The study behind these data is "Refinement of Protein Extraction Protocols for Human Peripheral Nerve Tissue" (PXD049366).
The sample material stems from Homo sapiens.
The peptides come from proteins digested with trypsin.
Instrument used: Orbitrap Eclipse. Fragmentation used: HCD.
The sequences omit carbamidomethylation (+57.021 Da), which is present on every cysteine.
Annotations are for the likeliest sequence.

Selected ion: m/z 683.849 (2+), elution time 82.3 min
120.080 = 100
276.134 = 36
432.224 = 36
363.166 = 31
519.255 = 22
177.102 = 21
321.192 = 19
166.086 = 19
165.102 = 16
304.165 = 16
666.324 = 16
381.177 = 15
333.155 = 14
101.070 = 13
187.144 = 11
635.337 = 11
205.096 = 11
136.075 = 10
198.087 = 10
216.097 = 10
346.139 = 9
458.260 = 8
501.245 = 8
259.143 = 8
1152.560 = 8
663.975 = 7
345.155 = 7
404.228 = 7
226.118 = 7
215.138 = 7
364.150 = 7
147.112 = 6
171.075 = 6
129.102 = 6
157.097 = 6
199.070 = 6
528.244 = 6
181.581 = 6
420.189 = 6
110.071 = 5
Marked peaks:
imm(F): 120.08
y1-18: 129.10
imm(Y): 136.08
y1: 147.11
a2: 187.14
b2: 215.14
y5: 635.34
y10: 1152.56
Sequence: ITSGPFEPDLYK
Match confidence: 90%
Lower-ranked matches: none
Chemical formula: C64H95N13O20
Monoisotopic mass: 1365.6816 Da
Protein match: Proliferation-associated protein 2G4 (PA2G4, Q9UQ80)
Species: Homo sapiens
Order taken from the database: I1-T2, S3-E7, P8-Y11